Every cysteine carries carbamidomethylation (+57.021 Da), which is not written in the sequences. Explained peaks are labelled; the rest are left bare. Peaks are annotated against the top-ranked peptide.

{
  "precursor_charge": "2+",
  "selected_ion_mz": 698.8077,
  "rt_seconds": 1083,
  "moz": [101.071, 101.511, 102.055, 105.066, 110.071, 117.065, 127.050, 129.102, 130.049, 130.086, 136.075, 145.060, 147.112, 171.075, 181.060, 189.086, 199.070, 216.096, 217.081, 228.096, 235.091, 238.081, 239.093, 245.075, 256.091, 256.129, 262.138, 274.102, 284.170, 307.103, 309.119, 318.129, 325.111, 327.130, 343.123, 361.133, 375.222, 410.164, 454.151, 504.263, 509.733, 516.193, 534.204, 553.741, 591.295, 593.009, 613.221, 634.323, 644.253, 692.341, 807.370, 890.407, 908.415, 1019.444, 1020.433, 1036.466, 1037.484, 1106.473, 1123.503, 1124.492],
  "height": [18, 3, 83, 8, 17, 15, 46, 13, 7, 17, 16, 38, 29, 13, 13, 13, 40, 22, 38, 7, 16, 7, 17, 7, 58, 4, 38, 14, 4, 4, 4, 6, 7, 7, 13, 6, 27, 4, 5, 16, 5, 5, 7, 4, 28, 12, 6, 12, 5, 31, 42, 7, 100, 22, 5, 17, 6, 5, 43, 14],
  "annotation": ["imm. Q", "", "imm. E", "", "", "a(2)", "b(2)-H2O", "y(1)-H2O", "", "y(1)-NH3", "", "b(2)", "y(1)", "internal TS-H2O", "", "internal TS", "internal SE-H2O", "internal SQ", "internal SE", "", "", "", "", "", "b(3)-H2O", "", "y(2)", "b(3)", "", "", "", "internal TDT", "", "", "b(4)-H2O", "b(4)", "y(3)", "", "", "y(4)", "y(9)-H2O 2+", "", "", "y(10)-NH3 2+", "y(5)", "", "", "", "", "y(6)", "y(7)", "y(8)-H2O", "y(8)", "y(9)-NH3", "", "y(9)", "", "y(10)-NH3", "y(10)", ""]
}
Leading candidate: GSESQTDTSELDK
Reliability: 99%
Molecular formula: C54H89N15O28
Monoisotopic mass: 1395.6001 Da
Precursor mass error: +0.5 ppm
Cleavages seen: 11 of 12
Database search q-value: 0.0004

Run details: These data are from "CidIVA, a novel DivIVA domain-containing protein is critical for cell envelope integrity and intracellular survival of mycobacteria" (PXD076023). FLAG immunoprecipitation from cell lysates; reduction with TCEP, alkylation with iodoacetamide, trypsin digestion 16 h at 37 °C, C18 cleanup; LC-MS/MS on Orbitrap, Proteome Discoverer results. Experimental condition: organism: Mycobacterium smegmatis; material: cell lysate immunoprecipitate; treatment: anti-FLAG pull-down; time: 12 h growth. The proteins underwent trypsin digestion. The measurements used orbitrap as the mass spectrometer and HCD for fragmentation.